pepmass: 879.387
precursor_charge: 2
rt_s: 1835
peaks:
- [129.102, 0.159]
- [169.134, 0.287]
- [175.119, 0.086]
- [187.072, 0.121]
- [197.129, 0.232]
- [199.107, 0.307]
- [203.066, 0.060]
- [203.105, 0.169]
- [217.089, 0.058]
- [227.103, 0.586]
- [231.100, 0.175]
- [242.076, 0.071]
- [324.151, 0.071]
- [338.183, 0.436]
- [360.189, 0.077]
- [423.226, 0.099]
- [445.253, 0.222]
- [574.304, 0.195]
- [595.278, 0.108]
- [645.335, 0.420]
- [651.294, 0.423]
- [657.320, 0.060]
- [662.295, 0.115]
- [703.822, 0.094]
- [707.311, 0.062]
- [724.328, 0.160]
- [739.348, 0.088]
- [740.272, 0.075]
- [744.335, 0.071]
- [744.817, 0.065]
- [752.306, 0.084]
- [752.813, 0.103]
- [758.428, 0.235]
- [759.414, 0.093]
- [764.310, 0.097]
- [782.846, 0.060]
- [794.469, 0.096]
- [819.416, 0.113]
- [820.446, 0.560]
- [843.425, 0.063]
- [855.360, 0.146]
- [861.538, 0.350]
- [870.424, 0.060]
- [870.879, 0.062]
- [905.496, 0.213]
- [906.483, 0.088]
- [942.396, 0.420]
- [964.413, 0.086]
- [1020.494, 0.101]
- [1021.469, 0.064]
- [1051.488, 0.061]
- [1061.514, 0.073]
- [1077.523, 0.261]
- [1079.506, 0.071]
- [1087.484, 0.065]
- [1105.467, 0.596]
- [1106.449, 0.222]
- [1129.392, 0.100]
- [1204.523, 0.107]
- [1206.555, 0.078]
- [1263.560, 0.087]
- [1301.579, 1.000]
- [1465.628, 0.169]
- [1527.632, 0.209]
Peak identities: y1 175.119; y2 338.183; y5 595.278; y6 724.328; y7 855.360; y8 942.396; y9 1105.467; y10 1204.523; y11 1301.579; y11^2 651.294; b2 231.100; y6-NH3 707.311; a2 203.105; precursor-NH3^2 870.879; int PVY 360.189; int PEPV 423.226
Call: TEPEPVYSMEAADYR
Confidence in the match: secure, 99%
Modified residues: none; Chemical formula: C76H112N18O28S; Theoretical neutral mass: 1756.7614 Da; Explained intensity: 36%; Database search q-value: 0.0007; Protein: Src substrate cortactin (CTTN, Q14247); Position in protein: 440-454; Taxon: Homo sapiens

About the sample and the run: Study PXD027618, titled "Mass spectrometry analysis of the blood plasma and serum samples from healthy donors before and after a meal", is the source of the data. The sample was sourced from Homo sapiens. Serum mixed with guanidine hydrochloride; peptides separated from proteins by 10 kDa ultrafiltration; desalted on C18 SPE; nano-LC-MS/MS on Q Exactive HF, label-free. Sample conditions: material: blood serum; clinical group: healthy; extract: endogenous peptides (below 10 kDa ultrafiltrate, C18 desalted). No protease digestion was performed before the peptides were measured. Acquired on Q Exactive HF.